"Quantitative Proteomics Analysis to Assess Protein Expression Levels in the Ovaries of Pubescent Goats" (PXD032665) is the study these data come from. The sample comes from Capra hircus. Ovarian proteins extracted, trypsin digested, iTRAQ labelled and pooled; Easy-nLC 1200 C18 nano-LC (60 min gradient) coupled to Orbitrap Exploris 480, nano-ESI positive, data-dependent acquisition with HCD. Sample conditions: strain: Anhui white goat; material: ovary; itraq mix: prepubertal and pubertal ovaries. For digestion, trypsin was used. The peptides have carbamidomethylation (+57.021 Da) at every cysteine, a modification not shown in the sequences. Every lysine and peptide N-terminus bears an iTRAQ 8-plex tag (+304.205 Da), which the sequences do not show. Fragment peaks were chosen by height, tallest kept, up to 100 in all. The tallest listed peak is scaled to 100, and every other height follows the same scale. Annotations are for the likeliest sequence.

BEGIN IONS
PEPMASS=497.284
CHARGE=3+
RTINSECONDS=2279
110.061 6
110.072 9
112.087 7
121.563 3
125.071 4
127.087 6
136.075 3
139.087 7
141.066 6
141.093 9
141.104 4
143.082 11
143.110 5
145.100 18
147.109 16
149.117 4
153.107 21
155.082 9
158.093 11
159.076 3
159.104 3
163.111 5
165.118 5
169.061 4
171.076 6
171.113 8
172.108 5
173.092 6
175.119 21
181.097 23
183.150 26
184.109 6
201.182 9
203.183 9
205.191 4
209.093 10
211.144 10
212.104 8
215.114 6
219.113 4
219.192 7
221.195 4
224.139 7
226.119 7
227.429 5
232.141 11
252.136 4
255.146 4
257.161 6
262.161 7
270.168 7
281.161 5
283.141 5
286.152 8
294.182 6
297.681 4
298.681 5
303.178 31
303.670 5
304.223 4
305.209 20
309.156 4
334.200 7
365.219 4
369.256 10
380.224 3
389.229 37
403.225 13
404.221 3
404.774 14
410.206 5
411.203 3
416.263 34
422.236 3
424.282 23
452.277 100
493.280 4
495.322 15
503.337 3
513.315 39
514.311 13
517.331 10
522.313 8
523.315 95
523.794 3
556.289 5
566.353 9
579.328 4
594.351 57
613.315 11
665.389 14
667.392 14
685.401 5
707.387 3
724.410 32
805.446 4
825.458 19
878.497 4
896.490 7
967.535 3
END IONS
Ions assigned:
175.119 y1 +R
232.141 y2 +G
303.178 y3 +A
416.263 y4 +I
513.315 y5 +P
257.161 y5²⁺
298.681 y6²⁺ +T(-h2o)
667.392 y7 +A
334.200 y7²⁺
724.410 y8 +G
825.458 y9 +T
896.490 y10 +A
967.535 y11 +A
452.277 b1 +F
523.315 b2 +A
594.351 b3 +A
665.389 b4 +A
158.093 y1-NH3
215.114 y2-NH3
286.152 y3-NH3
579.328 y6-NH3
707.387 y8-NH3
404.221 y9-H2O²⁺
878.497 y10-H2O
805.446 b6-H2O
424.282 a1
495.322 a2
566.353 a3
127.087 internal AT(-h2o)-CO
141.066 internal TG-H2O
143.082 internal AA
155.082 internal AT(-h2o)
159.076 internal TG
173.092 internal AT
181.097 internal T(-h2o)P
183.150 internal PI-CO
211.144 internal PI
212.104 internal GAT(-h2o)
252.136 internal AT(-h2o)P
294.182 internal T(-h2o)PI
309.156 internal GAT(-h2o)P
365.219 internal AT(-h2o)PI
112.087 R-NH3 immonium
Peptide call: FAAATGAT(-h2o)PIAGR
Assignment confidence: 0.90
PTMs: dehydration on T8; Calculated monoisotopic mass: 1488.8356 Da; Share of listed intensity explained: 63%; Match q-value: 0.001